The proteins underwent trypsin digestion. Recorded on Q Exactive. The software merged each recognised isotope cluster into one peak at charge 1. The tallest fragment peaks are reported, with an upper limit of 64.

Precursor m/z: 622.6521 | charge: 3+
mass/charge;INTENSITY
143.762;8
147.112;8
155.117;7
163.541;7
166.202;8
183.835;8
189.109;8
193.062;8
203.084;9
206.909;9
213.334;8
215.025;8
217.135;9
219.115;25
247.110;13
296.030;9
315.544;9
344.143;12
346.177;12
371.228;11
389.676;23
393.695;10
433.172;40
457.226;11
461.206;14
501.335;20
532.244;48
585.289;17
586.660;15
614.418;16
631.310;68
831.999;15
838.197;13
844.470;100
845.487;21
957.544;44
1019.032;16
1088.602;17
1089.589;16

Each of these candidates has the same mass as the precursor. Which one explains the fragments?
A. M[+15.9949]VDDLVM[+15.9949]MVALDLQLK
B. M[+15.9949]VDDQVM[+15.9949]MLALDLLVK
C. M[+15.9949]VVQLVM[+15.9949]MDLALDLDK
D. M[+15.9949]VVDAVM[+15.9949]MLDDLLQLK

D; M[+15.9949]VVDAVM[+15.9949]MLDDLLQLK. A count of matched b and y ions gives 3 for A, 2 for B, 3 for C and 11 for D.

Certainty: strong
Next best: M[+15.9949]VVDAVMM[+15.9949]LDDLLQLK [very weak]
Assignments, taking the likeliest candidate: 147.112: y1; 501.335: y4; 614.418: y5; 844.470: y7; 957.544: y8; 1088.602: y9; 247.110: b2; 346.177: b3; 461.206: b4; 532.244: b5; 631.310: b6; 371.228: y3-NH3; 219.115: a2; 344.143: internal LDD; 433.172: internal DAVM[+15.9949]; 457.226: internal LDDL